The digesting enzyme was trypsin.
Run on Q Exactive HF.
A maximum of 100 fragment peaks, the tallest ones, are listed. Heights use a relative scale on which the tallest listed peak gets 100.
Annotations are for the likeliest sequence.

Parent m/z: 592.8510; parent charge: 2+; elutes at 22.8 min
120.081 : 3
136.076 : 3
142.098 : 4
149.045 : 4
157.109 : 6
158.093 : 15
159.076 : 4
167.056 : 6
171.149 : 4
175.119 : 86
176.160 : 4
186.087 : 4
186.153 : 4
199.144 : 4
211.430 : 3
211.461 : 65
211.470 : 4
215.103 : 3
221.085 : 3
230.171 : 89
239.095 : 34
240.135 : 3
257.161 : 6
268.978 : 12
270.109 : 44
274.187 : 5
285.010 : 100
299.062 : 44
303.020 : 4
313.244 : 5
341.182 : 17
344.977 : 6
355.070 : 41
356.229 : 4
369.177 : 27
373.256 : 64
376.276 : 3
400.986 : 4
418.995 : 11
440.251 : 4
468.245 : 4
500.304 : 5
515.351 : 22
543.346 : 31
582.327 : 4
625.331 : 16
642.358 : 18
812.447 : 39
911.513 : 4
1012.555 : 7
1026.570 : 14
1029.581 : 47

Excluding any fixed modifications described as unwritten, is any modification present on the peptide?
Yes, specifically a TMT 6/10/11-plex tag on K3.

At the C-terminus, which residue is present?
That is arginine (R).

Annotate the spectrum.
175.119 [y1]; 274.187 [y2]; 373.256 [y3]; 642.358 [y6]; 186.087 [b2]; 543.346 [b3]; 812.447 [b6]; 911.513 [b7]; 157.109 [y1-H2O]; 257.161 [y2-NH3]; 356.229 [y3-NH3]; 625.331 [y6-NH3]; 158.093 [a2]; 515.351 [a3]; 270.109 [internal PGD]; 369.177 [internal PGDV]; 468.245 [internal PGDVV]; 230.171 [tag ion]

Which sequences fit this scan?
ANK[+229.1629]PGDVVR
P(correct): 99%

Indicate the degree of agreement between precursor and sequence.
The theoretical m/z is 592.8511, which gives an error of -0.1 ppm.

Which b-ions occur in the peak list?
b2, b3, b6 and b7.